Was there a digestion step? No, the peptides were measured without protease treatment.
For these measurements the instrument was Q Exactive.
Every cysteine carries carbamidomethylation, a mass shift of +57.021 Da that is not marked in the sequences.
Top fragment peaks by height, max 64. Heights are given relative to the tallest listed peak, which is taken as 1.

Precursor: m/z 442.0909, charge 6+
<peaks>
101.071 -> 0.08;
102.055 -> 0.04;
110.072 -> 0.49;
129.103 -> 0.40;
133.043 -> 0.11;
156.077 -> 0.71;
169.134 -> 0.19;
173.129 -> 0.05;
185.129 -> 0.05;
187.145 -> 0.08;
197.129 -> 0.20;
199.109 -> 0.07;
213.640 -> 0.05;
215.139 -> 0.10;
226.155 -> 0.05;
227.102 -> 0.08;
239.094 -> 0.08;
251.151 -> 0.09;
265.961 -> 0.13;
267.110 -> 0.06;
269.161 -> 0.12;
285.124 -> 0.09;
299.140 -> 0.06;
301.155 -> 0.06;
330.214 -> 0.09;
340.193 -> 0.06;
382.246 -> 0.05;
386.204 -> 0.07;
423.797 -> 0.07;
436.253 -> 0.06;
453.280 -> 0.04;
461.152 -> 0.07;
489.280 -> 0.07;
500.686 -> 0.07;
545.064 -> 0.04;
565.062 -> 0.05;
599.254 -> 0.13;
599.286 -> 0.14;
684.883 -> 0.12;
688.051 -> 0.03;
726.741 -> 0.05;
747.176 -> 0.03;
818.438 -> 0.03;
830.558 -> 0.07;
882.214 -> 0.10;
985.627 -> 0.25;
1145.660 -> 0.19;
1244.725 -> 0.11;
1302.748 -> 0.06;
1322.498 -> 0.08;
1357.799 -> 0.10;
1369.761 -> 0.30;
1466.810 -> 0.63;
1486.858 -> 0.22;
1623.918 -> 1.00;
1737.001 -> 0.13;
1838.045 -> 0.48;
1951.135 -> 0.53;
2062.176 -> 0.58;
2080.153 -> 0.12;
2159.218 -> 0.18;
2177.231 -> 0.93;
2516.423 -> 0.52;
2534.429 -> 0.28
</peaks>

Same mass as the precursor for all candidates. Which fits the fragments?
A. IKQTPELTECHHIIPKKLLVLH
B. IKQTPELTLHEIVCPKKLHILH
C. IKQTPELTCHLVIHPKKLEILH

IKQTPELTLHEIVCPKKLHILH, choice B.

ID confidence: secure, 99%
Ion assignments:
- y1, 156.08
- y2, 269.16
- y3, 382.25
- y8, 985.63
- y9, 1145.66
- y10, 1244.73
- y11, 1357.80
- y11³⁺, 453.28
- y12, 1486.86
- y13, 1623.92
- y14, 1737.00
- y15, 1838.05
- y16, 1951.14
- y17, 2080.15
- y18, 2177.23
- y21, 2534.43
- y2-H2O, 251.15
- y17-H2O, 2062.18
- y18-H2O, 2159.22
- y21-H2O, 2516.42
- b6-H2O²⁺, 340.19
- internal LT-CO, 187.15
- internal LT-H2O, 197.13
- internal TP, 199.11
- internal LT, 215.14
- internal PK, 226.16
- internal PE, 227.10
- internal HE, 267.11
- immonium Q, 101.07
- immonium E, 102.06
- immonium H, 110.07
- immonium C(cam), 133.04